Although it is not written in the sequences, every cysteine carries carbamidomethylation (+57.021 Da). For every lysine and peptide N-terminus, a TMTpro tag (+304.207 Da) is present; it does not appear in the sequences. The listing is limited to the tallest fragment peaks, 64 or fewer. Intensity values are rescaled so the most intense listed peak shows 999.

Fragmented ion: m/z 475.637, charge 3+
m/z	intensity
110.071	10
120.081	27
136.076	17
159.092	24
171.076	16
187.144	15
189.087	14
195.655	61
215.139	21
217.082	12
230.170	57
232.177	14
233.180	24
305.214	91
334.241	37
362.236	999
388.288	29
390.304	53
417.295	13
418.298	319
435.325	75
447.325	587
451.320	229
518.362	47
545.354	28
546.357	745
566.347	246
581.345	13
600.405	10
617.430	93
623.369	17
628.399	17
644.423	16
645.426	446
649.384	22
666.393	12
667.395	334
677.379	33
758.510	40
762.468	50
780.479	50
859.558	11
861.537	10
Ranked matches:
1) IQVLTDK, probability 50%
2) LQVLTDK, probability 50%
Peak labels (first sequence):
* 187.144 = int(LT-CO)
* 189.087 = int(TD-CO)
* 215.139 = int(LT)
* 217.082 = int(TD)
* 305.214 = tag ion
* 390.304 = a1+
* 418.298 = b1+
* 451.320 = y1+
* 518.362 = a2+
* 546.357 = b2+
* 566.347 = y2+
* 617.430 = a3+
* 628.399 = b3-NH3+
* 645.426 = b3+
* 649.384 = y3-H2O+
* 667.395 = y3+
* 758.510 = b4+
* 762.468 = y4-H2O+
* 780.479 = y4+
* 859.558 = b5+
* 861.537 = y5-H2O+

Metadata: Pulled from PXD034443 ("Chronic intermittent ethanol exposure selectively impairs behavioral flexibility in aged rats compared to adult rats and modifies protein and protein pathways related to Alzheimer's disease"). Sample organism: Rattus norvegicus. Sample conditions: material: hippocampus; time: young adult (8 weeks old at start); tmt mix: ethanol gavage and water gavage rats; fraction: 12. Peptides were generated by digestion with trypsin. Data acquired on Q Exactive HF.